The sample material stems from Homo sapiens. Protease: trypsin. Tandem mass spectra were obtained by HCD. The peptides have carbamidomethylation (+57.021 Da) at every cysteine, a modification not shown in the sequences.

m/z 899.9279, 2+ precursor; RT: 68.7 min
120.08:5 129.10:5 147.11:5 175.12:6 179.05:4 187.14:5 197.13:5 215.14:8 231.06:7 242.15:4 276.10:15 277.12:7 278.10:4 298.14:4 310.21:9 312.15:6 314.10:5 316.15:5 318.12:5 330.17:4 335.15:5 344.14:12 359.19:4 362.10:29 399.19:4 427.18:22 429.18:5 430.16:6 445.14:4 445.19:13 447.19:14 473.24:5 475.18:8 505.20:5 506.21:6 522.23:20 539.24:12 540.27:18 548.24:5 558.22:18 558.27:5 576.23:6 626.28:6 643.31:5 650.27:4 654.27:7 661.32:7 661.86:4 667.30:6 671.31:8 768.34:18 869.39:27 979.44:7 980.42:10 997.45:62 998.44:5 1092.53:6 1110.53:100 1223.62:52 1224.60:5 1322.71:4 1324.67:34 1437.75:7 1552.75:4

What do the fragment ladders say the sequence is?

The 2+ precursor at m/z 899.9279 corresponds to a neutral mass of 1797.841 Da.

y ladder from the C-terminus, baseline water + proton = 19.018:
y1 175.12: +156.10 = R
y2 335.15: +160.03 = C(+57.02)
y4 539.24: +204.09 = maybe F + G; order not shown
y5 667.30: +128.06 = Q
y6 768.34: +101.04 = T
y7 869.39: +101.05 = T
y8 997.45: +128.06 = Q
y9 1110.53: +113.08 = L/I
y10 1223.62: +113.09 = L/I
y11 1324.67: +101.05 = T
y12 1437.75: +113.08 = L/I
MH+ - last y ion: 361.10 = an unread stretch

b-ion series, N-terminus onward, starting at 1.007 (a proton):
b ion 362.10: +361.09 = an unread stretch
b ion 475.18: +113.08 = L/I
b ion 576.23: +101.05 = T

From these steps alone: (361.09 Da)LTLLQTTQ(204.09 Da)CR. I and L are not distinguished.

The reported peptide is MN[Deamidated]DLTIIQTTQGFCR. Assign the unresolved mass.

The gap of 361.09 is MN[Deamidated]D, calculated 361.094.
The gap of 204.09 is GF, calculated 204.090.
Its calculated mass is 1797.839 Da, and the precursor gives 1797.841.

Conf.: high
Marked peaks: 120.08 is immonium F; 175.12 is y(1); 187.14 is int. LT-CO; 197.13 is int. LT-H2O; 215.14 is int. LT; 231.06 is int. N[Deamidated]D; 242.15 is int. IQ; 312.15 is int. DLT-H2O; 318.12 is y(2)-NH3; 330.17 is int. DLT; 335.15 is y(2); 344.14 is int. N[Deamidated]DL; 362.10 is b(3); 445.19 is int. N[Deamidated]DLT; 447.19 is a(4); 475.18 is b(4); 539.24 is y(4); 548.24 is a(5); 558.22 is b(5)-H2O; 576.23 is b(5); 650.27 is y(5)-NH3; 667.30 is y(5); 671.31 is b(6)-H2O; 768.34 is y(6); 869.39 is y(7); 979.44 is y(8)-H2O; 980.42 is y(8)-NH3; 997.45 is y(8); 1092.53 is y(9)-H2O; 1110.53 is y(9); 1223.62 is y(10); 1324.67 is y(11); 1437.75 is y(12)